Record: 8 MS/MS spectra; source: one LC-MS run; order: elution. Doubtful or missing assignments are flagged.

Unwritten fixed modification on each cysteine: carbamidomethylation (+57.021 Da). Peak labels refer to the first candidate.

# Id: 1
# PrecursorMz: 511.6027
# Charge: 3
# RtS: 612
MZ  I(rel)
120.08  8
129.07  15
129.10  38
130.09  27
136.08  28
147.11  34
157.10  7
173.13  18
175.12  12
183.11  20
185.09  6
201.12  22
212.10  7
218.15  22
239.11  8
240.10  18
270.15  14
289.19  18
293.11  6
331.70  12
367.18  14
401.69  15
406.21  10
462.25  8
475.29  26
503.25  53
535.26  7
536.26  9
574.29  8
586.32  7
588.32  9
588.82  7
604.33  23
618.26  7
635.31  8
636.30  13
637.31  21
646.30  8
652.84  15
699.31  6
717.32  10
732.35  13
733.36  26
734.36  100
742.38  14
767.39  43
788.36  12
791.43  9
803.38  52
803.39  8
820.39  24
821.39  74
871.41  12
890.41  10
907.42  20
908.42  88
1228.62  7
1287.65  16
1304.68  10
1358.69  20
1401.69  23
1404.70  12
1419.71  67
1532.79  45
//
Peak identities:
| m/z | ion |
|---|---|
| 129.10 | y1-H2O |
| 130.09 | y1-NH3 |
| 147.11 | y1 |
| 201.12 | a2 |
| 218.15 | y2 |
| 331.70 | y7^2+ |
| 588.32 | y11^2+ |
| 652.84 | y12^2+ |
| 742.38 | b6 |
| 791.43 | y8 |
| 871.41 | b7 |
| 1228.62 | b11 |
| 1287.65 | y12-NH3 |
| 1304.68 | y12 |
| 1401.69 | y13-H2O |
| 1419.71 | y13 |
| 1532.79 | precursor |
Best hit: LDELRDEGK[Methyl]ASSAK
Certainty: 0.85
Not ruled out: another sequence or form, probability 0.15

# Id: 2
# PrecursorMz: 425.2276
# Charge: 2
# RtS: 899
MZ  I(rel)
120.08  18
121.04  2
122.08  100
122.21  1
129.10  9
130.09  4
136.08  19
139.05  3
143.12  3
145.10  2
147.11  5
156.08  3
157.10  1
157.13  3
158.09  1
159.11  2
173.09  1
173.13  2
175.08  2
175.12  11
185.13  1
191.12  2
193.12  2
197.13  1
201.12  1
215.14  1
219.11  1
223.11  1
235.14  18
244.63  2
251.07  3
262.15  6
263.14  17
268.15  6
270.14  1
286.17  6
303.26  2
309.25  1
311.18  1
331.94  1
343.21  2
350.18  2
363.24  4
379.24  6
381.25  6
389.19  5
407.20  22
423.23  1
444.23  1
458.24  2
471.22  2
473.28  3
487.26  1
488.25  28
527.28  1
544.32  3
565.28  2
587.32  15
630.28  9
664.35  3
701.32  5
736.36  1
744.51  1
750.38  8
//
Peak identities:
| m/z | ion |
|---|---|
| 136.08 | Y immonium |
| 158.09 | y1-NH3 |
| 175.12 | y1 |
| 235.14 | a2 |
| 244.63 | y4^2+ |
| 262.15 | y2 |
| 263.14 | b2 |
| 471.22 | y4-NH3 |
| 488.25 | y4 |
| 587.32 | y5 |
| 750.38 | y6 |
Best hit: VYVPQ[Deamidated]SR
Certainty: 0.98

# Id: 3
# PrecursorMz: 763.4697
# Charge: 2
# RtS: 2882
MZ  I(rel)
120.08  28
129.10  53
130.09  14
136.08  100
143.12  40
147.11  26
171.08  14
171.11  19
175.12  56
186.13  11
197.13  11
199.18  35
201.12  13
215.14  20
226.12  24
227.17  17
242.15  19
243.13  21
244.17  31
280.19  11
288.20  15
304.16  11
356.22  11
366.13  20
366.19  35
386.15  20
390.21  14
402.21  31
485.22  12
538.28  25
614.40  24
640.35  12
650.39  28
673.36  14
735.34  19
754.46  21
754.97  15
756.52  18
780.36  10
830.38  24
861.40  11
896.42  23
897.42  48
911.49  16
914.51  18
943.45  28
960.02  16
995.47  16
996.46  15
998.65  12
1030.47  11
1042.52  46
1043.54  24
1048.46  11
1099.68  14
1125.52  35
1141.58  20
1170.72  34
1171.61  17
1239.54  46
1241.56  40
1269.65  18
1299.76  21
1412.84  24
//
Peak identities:
| m/z | ion |
|---|---|
| 143.12 | K(ac) immonium |
| 175.12 | y1 |
| 199.18 | a2 |
| 227.17 | b2 |
| 288.20 | y2 |
| 356.22 | b3 |
| 650.39 | y11^2+ |
| 754.46 | precursor-H2O^2+ |
| 754.97 | precursor-NH3^2+ |
| 756.52 | y6 |
| 998.65 | y8 |
| 1099.68 | y9 |
| 1170.72 | y10 |
| 1299.76 | y11 |
| 1412.84 | y12 |
Best hit: LLEATELKGIK[Acetyl]LR
Certainty: 0.55
Not ruled out: LLEATELK[Acetyl]GIKLR, probability 0.25; another sequence or form, probability 0.20
These differ only in where the modification sits.

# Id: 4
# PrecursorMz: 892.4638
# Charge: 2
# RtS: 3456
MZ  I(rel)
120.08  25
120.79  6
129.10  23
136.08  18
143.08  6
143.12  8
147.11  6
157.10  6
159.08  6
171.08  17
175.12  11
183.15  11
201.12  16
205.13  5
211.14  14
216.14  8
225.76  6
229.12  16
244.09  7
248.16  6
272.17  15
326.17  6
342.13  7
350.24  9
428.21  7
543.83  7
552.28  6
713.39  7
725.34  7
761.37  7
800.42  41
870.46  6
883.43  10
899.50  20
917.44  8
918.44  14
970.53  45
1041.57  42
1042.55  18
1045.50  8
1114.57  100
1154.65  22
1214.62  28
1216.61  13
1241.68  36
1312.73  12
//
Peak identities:
| m/z | ion |
|---|---|
| 143.08 | int. AA |
| 159.08 | int. AS |
| 175.12 | y1 |
| 201.12 | a2 |
| 229.12 | b2 |
| 244.09 | int. DQ |
| 272.17 | y2 |
| 428.21 | int. LDQA |
| 713.39 | y6 |
| 725.34 | b7-H2O |
| 800.42 | y7 |
| 899.50 | y8 |
| 970.53 | y9 |
| 1041.57 | y10 |
| 1154.65 | y11 |
| 1241.68 | y12 |
| 1312.73 | y13 |
Best hit: DLDQASLAAVSQ[Deamidated]QLAPR
Certainty: 0.50
Not ruled out: DLDQASLAAVSQQ[Deamidated]LAPR, probability 0.45
These differ only in where the modification sits.

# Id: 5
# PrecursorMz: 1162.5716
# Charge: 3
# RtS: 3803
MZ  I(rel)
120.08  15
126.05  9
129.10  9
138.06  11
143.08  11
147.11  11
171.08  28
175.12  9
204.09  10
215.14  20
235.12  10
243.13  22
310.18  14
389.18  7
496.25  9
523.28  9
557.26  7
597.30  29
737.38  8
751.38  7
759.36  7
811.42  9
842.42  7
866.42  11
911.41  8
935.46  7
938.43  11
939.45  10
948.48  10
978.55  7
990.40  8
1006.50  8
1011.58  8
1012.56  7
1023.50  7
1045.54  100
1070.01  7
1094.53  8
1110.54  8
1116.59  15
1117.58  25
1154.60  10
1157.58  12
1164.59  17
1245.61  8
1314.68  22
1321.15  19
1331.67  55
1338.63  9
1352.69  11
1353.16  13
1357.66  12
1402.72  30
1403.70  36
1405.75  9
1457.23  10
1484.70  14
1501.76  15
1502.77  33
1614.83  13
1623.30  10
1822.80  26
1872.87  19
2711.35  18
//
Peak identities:
| m/z | ion |
|---|---|
| 129.10 | y1-H2O |
| 147.11 | y1 |
| 215.14 | a2 |
| 235.12 | int. PH |
| 243.13 | b2 |
| 310.18 | y2 |
| 496.25 | y3 |
| 523.28 | y8^2+ |
| 557.26 | b6-H2O |
| 597.30 | y4 |
| 811.42 | y6 |
| 948.48 | y7 |
| 1045.54 | y8 |
| 1116.59 | y9 |
| 1157.58 | y20-NH3^2+ |
| 1331.67 | y11 |
| 1402.72 | y12 |
| 1403.70 | y25-H2O^2+ |
| 1484.70 | b15 |
| 1501.76 | y13 |
| 2711.35 | y24 |
Best hit: IESSSASLAN[Deamidated]GHTLDLNCLVASQAPHTITWYK
Certainty: 0.85
Not ruled out: another sequence or form, probability 0.15

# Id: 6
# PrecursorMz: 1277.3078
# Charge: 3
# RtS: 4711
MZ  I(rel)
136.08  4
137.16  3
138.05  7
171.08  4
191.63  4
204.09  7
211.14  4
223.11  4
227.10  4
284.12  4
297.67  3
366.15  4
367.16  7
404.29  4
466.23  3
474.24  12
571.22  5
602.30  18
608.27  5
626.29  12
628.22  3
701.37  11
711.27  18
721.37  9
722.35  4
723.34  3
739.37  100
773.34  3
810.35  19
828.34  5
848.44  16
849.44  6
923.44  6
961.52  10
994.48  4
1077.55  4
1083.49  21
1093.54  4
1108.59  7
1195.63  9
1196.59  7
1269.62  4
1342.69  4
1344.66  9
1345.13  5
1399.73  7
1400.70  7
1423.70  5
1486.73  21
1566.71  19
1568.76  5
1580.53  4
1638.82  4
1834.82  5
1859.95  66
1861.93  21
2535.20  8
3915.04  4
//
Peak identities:
| m/z | ion |
|---|---|
| 136.08 | Y immonium |
| 211.14 | int. IP |
| 227.10 | int. PE |
| 474.24 | y4 |
| 571.22 | int. PSCPE |
| 602.30 | y5 |
| 701.37 | y6 |
| 739.37 | b6-H2O |
| 848.44 | y7 |
| 961.52 | y8 |
| 1108.59 | y9 |
| 1195.63 | y10 |
| 1342.69 | y11 |
| 1399.73 | y12 |
| 1400.70 | y25^2+ |
| 1486.73 | y13 |
| 1859.95 | y16 |
Best hit: FTRHSQTTAIPSCPEGTVPLYSGFSFLFVQGNQR
Certainty: 0.90

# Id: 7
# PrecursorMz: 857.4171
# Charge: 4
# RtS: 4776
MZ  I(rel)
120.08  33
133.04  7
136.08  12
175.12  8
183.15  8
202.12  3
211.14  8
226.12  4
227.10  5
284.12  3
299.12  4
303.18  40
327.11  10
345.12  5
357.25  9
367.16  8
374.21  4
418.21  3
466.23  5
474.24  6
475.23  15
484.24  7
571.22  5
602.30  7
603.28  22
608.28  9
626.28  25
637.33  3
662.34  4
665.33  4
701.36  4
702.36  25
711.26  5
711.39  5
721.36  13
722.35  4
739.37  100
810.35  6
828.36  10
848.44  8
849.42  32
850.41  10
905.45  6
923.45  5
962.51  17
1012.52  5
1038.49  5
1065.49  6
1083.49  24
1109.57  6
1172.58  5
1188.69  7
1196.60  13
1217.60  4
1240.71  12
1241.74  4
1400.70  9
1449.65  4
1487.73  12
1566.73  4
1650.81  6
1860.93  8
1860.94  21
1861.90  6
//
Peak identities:
| m/z | ion |
|---|---|
| 120.08 | F immonium |
| 133.04 | C(cam) immonium |
| 136.08 | Y immonium |
| 175.12 | y1 |
| 183.15 | int. IP-CO |
| 211.14 | int. IP |
| 227.10 | int. PE |
| 284.12 | int. PEG |
| 303.18 | y2 |
| 327.11 | int. PSC-H2O |
| 345.12 | int. PSC |
| 374.21 | int. PLY |
| 418.21 | y3 |
| 475.23 | y4 |
| 571.22 | int. PSCPE |
| 603.28 | y5 |
| 608.28 | b6-H2O |
| 626.28 | b6 |
| 665.33 | int. PLYSGF |
| 702.36 | y6 |
| 721.36 | b7-H2O |
| 722.35 | b7-NH3 |
| 739.37 | b7 |
| 849.42 | y7 |
| 905.45 | b9-H2O |
| 923.45 | b9 |
| 962.51 | y8 |
| 1065.49 | b10-H2O |
| 1083.49 | b10 |
| 1109.57 | y9 |
| 1172.58 | y21^2+ |
| 1196.60 | y10 |
| 1400.70 | y12 |
| 1449.65 | b14-H2O |
| 1487.73 | y13 |
| 1566.73 | b15 |
| 1860.93 | y16 |
Best hit: HSQTTAIPSCPEGTVPLYSGFSFLFVQGN[Deamidated]QR
Certainty: 0.95

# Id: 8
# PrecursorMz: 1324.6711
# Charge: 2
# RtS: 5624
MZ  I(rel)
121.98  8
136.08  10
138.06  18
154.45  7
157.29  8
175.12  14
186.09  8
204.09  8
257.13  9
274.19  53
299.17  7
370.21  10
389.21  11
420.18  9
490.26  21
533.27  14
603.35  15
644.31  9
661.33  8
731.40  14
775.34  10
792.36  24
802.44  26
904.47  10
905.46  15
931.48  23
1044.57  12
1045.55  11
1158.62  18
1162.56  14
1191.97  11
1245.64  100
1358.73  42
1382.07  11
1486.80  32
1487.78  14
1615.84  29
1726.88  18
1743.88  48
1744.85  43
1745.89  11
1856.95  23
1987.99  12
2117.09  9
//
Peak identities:
| m/z | ion |
|---|---|
| 175.12 | y1 |
| 186.09 | b2 |
| 299.17 | b3 |
| 775.34 | y6-NH3 |
| 792.36 | y6 |
| 905.46 | y7 |
| 1162.56 | y9-H2O |
| 1615.84 | b15 |
| 1726.88 | b16-NH3 |
| 1743.88 | b16 |
| 1856.95 | b17 |
| 2117.09 | y18-H2O |
Best hit: ANLQSLLSSLEAQLM[Oxidation]QIRSNMER
Certainty: 0.40
Not ruled out: another sequence or form, probability 0.60

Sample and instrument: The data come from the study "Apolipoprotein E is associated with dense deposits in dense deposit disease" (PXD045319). Source organism: Homo sapiens. Experimental condition: material: laser-microdissected glomeruli (FFPE kidney biopsy). Digestion of the proteins employed trypsin.